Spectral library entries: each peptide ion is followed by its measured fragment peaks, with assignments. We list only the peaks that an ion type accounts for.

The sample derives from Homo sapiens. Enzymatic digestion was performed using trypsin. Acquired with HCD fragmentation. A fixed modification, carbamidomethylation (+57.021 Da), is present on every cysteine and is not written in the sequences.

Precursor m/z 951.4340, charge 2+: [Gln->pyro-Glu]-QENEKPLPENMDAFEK
129.103 / 36.1 y1-18
147.113 / 5.1 y1
213.088 / 49.7 a2
258.146 / 11.7 y2-18
276.156 / 4.3 y2
339.237 / 3.6 int. KPL
341.146 / 2.4 int. PEN
348.156 / 11.2 int. AFE
355.127 / 29.3 b3
423.225 / 10.0 y3
456.176 / 3.0 a4
484.168 / 17.3 b4
494.260 / 22.6 y4
587.213 / 5.7 int. PENMD
594.255 / 5.9 b5-18
595.242 / 4.2 b5-17
609.287 / 4.3 y5
709.855 / 6.0 y12^2+
740.334 / 3.5 y6
804.395 / 3.2 b7-18
822.401 / 30.1 b7
854.368 / 4.5 y7
942.428 / 4.8 parent-18^2+
942.913 / 11.9 parent-17^2+
1080.471 / 50.1 y9
1273.592 / 3.8 y11-17
1290.609 / 100.0 y11
1293.580 / 3.5 b11
1408.599 / 5.4 b12
Estimated probability: 99%